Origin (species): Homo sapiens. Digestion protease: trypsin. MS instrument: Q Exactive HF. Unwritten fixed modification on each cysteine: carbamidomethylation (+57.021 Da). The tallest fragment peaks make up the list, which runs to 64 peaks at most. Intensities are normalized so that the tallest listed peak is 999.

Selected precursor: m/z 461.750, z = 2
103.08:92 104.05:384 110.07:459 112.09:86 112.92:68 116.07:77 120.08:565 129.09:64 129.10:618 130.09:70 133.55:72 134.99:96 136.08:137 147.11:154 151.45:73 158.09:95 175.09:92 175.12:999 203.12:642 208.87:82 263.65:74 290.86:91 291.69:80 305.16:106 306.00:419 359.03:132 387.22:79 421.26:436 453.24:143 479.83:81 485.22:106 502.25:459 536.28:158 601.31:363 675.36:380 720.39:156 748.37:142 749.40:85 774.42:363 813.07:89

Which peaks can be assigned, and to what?
y1 +R	175.12
y3 +VF	421.26
y4 +D	536.28
b3 +MVR	387.22
b4 +D	502.25
b5 +V	601.31
b6 +F	748.37
y1-NH3	158.09
y2-NH3	305.16
y5-NH3	675.36
y6-NH3	774.42
b4-NH3	485.22
a2	203.12
a6	720.39
precursor-NH3 2+	453.24
immonium M	104.05
immonium R-NH3	112.09
immonium F	120.08

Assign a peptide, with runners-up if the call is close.
MVRDVFR
Probability: 95%

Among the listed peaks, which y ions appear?
y1, y3 and y4.